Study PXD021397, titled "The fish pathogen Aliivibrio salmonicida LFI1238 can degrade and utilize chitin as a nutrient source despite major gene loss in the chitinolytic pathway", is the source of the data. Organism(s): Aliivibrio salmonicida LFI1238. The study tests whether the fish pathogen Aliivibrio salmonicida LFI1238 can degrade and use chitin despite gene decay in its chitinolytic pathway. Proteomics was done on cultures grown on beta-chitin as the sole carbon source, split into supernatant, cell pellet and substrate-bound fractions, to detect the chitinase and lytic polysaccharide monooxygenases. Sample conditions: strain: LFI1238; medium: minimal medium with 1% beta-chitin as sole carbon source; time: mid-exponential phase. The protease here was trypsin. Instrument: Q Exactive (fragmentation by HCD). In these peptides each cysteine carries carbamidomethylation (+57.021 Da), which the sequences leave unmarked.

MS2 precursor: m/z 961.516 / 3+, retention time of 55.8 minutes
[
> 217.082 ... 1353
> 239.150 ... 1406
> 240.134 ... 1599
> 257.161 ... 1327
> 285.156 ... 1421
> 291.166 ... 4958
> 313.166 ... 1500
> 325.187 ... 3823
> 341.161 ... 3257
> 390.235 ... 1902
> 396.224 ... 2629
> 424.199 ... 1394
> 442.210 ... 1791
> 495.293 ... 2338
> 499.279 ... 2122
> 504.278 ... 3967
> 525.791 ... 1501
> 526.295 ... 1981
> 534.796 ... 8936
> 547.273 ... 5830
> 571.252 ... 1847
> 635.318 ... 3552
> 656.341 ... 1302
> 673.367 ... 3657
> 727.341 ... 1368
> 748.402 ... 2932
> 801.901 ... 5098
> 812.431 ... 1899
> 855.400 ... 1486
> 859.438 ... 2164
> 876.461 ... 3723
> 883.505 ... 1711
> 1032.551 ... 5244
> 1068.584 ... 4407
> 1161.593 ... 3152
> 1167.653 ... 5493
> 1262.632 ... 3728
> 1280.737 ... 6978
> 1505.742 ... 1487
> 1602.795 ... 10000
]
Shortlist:
* KQPATFPLNAVIPGWTEGVQLMNVGSK [secure, 99%]
Elemental formula: C131H208N34O37S
Calculated monoisotopic mass: 2881.5160 Da
Matched intensity: 88%
Bond coverage: 18 of 26
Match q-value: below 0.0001
Observed mass: 2881.526 Da
Stretches of unproven order: K1-Q2, P3-T5, P7-L8, G14-W15, G18-V19, G25-K27
Fragment ions:
[
> 217.082 ... 1353 unknown
> 239.150 ... 1406 b2-H2O
> 240.134 ... 1599 b2-NH3
> 257.161 ... 1327 b2
> 285.156 ... 1421 NAV internal
> 291.166 ... 4958 y3
> 313.166 ... 1500 unknown
> 325.187 ... 3823 PLN internal
> 341.161 ... 3257 PGW internal
> 390.235 ... 1902 y4
> 396.224 ... 2629 PLNA internal
> 424.199 ... 1394 unknown
> 442.210 ... 1791 PGWT internal
> 495.293 ... 2338 PLNAV internal
> 499.279 ... 2122 b9++
> 504.278 ... 3967 y5
> 525.791 ... 1501 b10-H2O++
> 526.295 ... 1981 b5
> 534.796 ... 8936 b10++
> 547.273 ... 5830 unknown
> 571.252 ... 1847 PGWTE internal
> 635.318 ... 3552 y6
> 656.341 ... 1302 b6-NH3
> 673.367 ... 3657 b6
> 727.341 ... 1368 unknown
> 748.402 ... 2932 y7
> 801.901 ... 5098 y15++
> 812.431 ... 1899 unknown
> 855.400 ... 1486 unknown
> 859.438 ... 2164 y8-NH3
> 876.461 ... 3723 y8
> 883.505 ... 1711 b8
> 1032.551 ... 5244 y10
> 1068.584 ... 4407 b10
> 1161.593 ... 3152 y11
> 1167.653 ... 5493 b11
> 1262.632 ... 3728 y12
> 1280.737 ... 6978 b12
> 1505.742 ... 1487 y14
> 1602.795 ... 10000 y15
]